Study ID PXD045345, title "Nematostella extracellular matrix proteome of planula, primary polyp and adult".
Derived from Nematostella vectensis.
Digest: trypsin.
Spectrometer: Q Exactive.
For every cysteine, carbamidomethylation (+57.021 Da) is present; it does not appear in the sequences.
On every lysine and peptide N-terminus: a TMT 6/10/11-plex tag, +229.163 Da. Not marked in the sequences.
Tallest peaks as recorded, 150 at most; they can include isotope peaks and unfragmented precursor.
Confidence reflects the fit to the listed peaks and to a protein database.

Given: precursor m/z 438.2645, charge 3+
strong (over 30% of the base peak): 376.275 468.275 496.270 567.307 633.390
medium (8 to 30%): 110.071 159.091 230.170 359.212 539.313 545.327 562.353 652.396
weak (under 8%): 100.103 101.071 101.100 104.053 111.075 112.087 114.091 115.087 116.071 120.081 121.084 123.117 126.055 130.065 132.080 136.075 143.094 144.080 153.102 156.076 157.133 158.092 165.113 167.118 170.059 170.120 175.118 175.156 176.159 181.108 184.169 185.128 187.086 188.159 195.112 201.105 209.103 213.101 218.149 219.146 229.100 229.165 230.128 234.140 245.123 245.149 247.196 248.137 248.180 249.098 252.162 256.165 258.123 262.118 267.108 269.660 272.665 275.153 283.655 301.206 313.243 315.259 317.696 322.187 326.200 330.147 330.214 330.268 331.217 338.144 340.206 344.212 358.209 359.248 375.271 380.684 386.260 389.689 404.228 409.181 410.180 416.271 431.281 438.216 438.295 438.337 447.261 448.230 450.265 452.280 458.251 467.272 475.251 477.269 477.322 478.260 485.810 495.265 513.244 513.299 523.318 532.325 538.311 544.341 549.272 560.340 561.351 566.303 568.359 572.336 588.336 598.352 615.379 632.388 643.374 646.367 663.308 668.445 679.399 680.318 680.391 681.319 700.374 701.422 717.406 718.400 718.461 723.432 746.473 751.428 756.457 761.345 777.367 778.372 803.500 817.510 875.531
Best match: EHAIAWK
Reliability: confident, 99%
Modified residues: only the fixed ones
Formula: C56[13C]8H99N13[15N]2O14
Theoretical neutral mass: 1311.7705 Da
Matched intensity: 84%
Cleavages seen: 6 of 6
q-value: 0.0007
Taxon: Nematostella vectensis
Neutral mass: 1311.772 Da
Order not fixed by the main ion series: none
Peak identities: b2 at 496.270, b3 at 567.307, y1 at 376.275, a2 at 468.275, y3 at 633.390, y2 at 562.353, b1 at 359.212, cleaved tag at 230.170, W immonium at 159.091, a4 at 652.396, a3 at 539.313, H immonium at 110.071, y2-17 at 545.327, internal AI-28 at 157.133, b4 at 680.391, y4 at 746.473, b5 at 751.428, internal AI at 185.128, a1 at 331.217, internal AW-28 at 230.128, internal AW at 258.123, y1-17 at 359.248, internal HA at 209.103, y3-18 at 615.379, y5 at 817.510, H immonium isotope at 111.075, b2-18 at 478.260, a5 at 723.432, y2-18 at 544.341, internal HA-28 at 181.108, b3-18^2 at 275.153, internal HAI at 322.187, internal AIA at 256.165